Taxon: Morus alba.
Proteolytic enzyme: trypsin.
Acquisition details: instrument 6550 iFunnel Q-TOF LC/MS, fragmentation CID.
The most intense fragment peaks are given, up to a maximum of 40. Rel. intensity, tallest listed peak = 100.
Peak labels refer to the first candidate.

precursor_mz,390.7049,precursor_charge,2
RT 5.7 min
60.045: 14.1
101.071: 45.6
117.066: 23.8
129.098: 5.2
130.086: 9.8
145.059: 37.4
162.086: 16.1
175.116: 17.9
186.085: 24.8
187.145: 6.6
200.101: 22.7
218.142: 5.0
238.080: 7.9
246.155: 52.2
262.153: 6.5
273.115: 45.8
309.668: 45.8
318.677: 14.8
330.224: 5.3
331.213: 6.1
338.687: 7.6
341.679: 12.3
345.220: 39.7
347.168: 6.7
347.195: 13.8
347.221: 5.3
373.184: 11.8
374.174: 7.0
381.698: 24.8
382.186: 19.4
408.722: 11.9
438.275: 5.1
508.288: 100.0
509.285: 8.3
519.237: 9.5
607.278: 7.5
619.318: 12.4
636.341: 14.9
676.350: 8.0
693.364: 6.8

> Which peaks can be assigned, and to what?
175.12 y1 +R | 246.16 y2 +A | 345.22 y3 +V | 508.29 y4 +Y | 636.34 y5 +Q | 318.68 y5²⁺ | 693.36 y6 +G | 145.06 b2 +SG | 273.12 b3 +Q | 619.32 y5-NH3 | 676.35 y6-NH3 | 60.05 a1 | 117.07 a2 | 381.70 precursor-H2O²⁺ | 382.19 precursor-NH3²⁺ | 186.09 int. GQ | 101.07 imm Q

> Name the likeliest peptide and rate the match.
SGQYVAR
Confidence: 99%